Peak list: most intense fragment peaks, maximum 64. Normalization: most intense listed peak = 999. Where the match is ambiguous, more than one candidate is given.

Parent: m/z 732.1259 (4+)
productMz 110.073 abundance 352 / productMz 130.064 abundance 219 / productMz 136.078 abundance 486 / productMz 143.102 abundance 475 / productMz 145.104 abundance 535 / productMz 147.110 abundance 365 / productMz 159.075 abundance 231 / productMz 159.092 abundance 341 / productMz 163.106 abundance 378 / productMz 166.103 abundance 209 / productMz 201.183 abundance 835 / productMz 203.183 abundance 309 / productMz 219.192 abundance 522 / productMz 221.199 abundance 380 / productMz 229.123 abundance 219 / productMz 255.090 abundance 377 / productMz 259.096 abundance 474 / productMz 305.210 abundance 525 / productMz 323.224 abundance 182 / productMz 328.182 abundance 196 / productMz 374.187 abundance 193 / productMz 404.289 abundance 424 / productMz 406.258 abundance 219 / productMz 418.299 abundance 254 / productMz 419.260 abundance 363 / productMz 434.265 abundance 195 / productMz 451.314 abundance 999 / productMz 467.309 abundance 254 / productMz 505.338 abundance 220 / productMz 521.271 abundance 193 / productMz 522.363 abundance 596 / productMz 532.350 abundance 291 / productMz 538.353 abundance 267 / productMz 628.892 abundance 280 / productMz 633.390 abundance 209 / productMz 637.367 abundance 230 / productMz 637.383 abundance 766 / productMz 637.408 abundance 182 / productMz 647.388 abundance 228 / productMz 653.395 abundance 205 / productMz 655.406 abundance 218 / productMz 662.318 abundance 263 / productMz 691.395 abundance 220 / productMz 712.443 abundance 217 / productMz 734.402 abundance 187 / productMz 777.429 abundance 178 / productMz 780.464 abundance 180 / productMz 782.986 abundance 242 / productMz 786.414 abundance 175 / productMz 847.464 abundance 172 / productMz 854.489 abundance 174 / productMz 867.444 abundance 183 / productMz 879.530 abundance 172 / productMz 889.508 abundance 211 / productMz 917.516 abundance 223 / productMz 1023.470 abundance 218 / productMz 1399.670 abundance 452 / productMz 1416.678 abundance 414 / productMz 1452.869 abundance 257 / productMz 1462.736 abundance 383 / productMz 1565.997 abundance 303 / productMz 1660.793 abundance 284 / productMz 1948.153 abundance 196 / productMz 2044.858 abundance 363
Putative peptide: (+304.21)-VNQM(+15.99)IEDHEPFEGESLLDAK(+304.21)
P(correct): 0.85
Molecular formula: C113[13C]14H201N31[15N]2O43S
Monoisotopic mass: 2924.4687 Da
Share of listed intensity explained: 24%
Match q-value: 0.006
Measured neutral mass: 2924.474 Da
Residues whose order the peaks leave open: N2-E9, P10-F11, E12-L17
Fragment annotation:
mz,ion
110.07,Imm-H
404.29,b1
451.31,y1
505.34,y2-NH3
522.36,y2
637.38,y3
1023.47,b15-NH3++
1399.67,b9-NH3
1416.68,b9
1660.79,b11

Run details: Species: Arachis hypogaea. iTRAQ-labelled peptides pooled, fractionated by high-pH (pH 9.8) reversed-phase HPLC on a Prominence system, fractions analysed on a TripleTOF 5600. Recorded for this sample: run type: fraction series; material: shell; extract: high-pH reversed-phase peptide fraction; itraq channels: mixed treatment conditions. For digestion, trypsin was used. These spectra were measured on TripleTOF 5600.